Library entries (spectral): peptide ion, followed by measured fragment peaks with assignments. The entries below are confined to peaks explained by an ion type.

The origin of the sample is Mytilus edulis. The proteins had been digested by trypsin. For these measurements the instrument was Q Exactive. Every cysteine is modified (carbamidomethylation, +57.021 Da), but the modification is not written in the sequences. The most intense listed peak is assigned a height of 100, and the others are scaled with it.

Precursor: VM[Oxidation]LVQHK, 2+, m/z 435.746
72.081;100.00% Imm-V
86.097;65.04% Imm-L/I
84.081;64.06% Imm-K-NH3
129.102;63.18% y1-H2O
624.381;35.55% y5
110.071;33.94% Imm-H
284.171;28.30% y2
147.113;25.88% y1
84.045;22.61% Imm-Q-NH3
247.111;21.03% b2
130.086;18.73% y1-NH3
354.213;18.12% y6-CH4SO(2+)
266.161;17.38% y2-H2O
511.297;15.92% y4
183.113;15.88% b2-CH4SO
104.053;13.72% Imm-M
101.071;13.33% Imm-Q
360.196;11.54% b3
395.205;11.14% y3-NH3
707.422;10.90% y6-CH4SO
386.212;10.88% y6(2+)
394.221;10.05% y3-H2O
771.416;8.86% y6
403.745;8.09% p-CH4SO(2+)
Match confidence: 99%

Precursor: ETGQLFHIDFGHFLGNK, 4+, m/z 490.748
578.324;100.00% y5
431.259;75.15% y4
642.828;54.61% y11(2+)
261.155;51.90% y2
398.216;51.39% int(LFH)
477.907;30.09% y12(3+)
318.177;29.82% y3
1034.504;29.67% y9
428.888;28.95% y11(3+)
213.086;27.39% b2-H2O
147.112;22.53% y1
460.243;21.19% y8(2+)
574.294;19.74% y10(2+)
772.410;19.72% y7
358.198;18.74% y6(2+)
Match confidence: 99%